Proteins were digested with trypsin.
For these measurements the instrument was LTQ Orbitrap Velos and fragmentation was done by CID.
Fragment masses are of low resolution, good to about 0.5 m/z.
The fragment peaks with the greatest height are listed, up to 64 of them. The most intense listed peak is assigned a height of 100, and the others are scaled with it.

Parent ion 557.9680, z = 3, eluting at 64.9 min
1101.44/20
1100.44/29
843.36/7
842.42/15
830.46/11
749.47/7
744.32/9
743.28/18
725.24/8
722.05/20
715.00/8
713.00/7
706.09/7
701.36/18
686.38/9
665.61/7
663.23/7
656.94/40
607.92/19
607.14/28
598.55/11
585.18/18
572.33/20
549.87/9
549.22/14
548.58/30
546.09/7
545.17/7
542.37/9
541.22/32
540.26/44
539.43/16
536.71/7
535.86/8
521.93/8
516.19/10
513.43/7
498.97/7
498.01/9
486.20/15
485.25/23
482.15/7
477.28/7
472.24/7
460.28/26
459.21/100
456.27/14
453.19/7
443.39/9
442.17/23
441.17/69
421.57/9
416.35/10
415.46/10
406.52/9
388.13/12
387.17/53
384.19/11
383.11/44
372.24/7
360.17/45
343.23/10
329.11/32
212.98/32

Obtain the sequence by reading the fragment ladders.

The precursor appears at m/z 557.9680 with charge 3+; its neutral mass is 1670.882 Da.

Take water plus a proton (19.018) as the start and read the y series from the C-terminus:
y 360.17: +341.15 = a gap (residues unknown)
y 459.21: +99.04 = V
y 572.33: +113.12 = L/I
y 701.36: +129.03 = E
y 830.46: +129.10 = E
Remaining mass between the last y ion and MH+: 841.43 = a gap (residues unknown)

b fragments, read from the N-terminus, starting with one proton (1.007):
b 343.23: +342.22 = a gap that could be R + W
b 456.27: +113.04 = L/I
b 585.18: +128.91 = E
b 686.38: +101.20 = T
b 743.28: +56.90 = G
b 842.42: +99.14 = V
b 1100.44: +258.02 = maybe E + E

So far the sequence reads <gap 342.22>LETGVEELV<gap 341.15>, with masses in place of the unread parts. Leu and Ile weigh the same, so both are written L.

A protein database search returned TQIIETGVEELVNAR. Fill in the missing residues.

The gap of 342.22 is TQI, calculated 342.190.
The gap of 341.15 is NAR, calculated 341.181.
Its calculated mass is 1670.884 Da, and the precursor gives 1670.882.

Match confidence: 99%
Assignments:
360.17 y3 +NAR
459.21 y4 +V
572.33 y5 +L
701.36 y6 +E
830.46 y7 +E
665.61 y12^2
722.05 y13^2 +I
343.23 b3 +TQI
456.27 b4 +I
585.18 b5 +E
686.38 b6 +T
743.28 b7 +G
372.24 b7^2
842.42 b8 +V
421.57 b8^2
1100.44 b10 +EE
607.14 b11^2 +L
656.94 b12^2 +V
749.47 b14^2 +NA
441.17 y4-18
713.00 y13-18^2
725.24 b7-18
477.28 b9-18^2
460.28 y4 iso1
744.32 b7 iso1
843.36 b8 iso1
1101.44 b10 iso1